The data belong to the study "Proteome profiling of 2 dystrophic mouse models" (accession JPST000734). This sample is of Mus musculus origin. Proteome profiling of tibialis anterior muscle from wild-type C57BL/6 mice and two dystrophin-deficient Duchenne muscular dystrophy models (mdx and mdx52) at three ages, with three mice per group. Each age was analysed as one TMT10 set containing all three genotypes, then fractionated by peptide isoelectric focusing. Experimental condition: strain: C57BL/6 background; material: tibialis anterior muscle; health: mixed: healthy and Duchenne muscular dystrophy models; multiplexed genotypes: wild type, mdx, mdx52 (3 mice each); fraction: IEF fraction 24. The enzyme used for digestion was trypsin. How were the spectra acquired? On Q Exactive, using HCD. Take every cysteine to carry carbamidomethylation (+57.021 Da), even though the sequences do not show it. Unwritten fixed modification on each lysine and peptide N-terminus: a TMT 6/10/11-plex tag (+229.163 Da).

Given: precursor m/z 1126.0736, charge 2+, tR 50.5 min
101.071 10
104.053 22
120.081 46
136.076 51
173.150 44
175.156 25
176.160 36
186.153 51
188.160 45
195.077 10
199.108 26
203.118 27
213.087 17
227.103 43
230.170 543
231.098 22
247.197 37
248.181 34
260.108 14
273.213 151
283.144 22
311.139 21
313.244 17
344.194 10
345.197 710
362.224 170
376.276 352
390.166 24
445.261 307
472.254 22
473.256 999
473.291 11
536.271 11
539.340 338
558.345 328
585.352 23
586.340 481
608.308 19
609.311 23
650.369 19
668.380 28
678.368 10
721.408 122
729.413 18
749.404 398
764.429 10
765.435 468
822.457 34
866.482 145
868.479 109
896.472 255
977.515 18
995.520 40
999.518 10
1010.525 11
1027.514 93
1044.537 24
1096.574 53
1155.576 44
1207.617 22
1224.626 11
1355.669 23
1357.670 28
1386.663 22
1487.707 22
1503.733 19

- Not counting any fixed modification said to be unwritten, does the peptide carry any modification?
  No, nothing to report.

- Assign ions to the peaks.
  376.276	y1
539.340	y2
668.380	y3
765.435	y4
866.482	y5
995.520	y6
1096.574	y7
1224.626	y8
1355.669	y9
345.197	b1
473.256	b2
586.340	b3
749.404	b4
896.472	b5
1027.514	b6
1155.576	b7
650.369	y3-18
977.515	y6-18
445.261	a2
558.345	a3
721.408	a4
868.479	a5
999.518	a6
199.108	internal TP
213.087	internal TE-18
227.103	internal PE
231.098	internal TE
260.108	internal MQ
283.144	internal YF-28
311.139	internal YF
390.166	internal PEY
101.071	Q immonium
104.053	M immonium
120.081	F immonium
136.076	Y immonium
230.170	tag ion

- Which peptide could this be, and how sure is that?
  DQIYFMQTETPEYK [very strong, 99%]

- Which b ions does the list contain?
  b1, b2, b3, b4, b5, b6 and b7.

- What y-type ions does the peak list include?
  y1, y2, y3, y4, y5, y6, y7, y8 and y9.

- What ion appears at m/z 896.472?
  Assignment for m/z 896.472: b5, i.e. the first 5 residues (DQIYF), charge 1+.